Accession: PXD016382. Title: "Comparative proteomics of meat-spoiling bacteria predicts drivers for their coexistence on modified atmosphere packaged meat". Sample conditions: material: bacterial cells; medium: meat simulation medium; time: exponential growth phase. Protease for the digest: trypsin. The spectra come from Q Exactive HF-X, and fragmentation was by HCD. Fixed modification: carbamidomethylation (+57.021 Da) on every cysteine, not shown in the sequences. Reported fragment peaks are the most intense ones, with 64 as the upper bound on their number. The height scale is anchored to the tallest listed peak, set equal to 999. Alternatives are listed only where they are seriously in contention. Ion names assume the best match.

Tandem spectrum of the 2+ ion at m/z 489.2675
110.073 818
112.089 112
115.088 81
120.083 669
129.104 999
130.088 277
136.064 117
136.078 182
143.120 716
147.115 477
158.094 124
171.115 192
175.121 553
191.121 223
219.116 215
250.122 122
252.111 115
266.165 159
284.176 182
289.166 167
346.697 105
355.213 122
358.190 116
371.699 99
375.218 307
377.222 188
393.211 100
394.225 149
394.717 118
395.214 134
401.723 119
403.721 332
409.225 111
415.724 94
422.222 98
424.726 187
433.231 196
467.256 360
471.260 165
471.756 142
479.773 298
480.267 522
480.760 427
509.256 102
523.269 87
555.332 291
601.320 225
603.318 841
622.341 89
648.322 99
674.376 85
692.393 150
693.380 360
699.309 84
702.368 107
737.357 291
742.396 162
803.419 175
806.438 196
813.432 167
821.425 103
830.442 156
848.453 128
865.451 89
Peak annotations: y1 at 175.121; y3 at 377.222; y5 at 603.318; b2 at 219.116; b3 at 375.218; b5 at 601.320; b6 at 702.368; b7 at 803.419; y1-17 at 158.094; y6-17 at 742.396; y6-17^2+ at 371.699; y7-17 at 813.432; b3-17 at 358.190; b7-18^2+ at 393.211; a2 at 191.121; a6 at 674.376; p-18^2+ at 480.267; p-17^2+ at 480.760; imm(R-17) at 112.089; imm(F) at 120.083
First choice: FARPETTR
P(correct): 99%
Close rivals: -
Modified residues: none; Precursor error: +11.7 ppm; Share of listed intensity explained: 36%; Bonds covered: 5 of 7; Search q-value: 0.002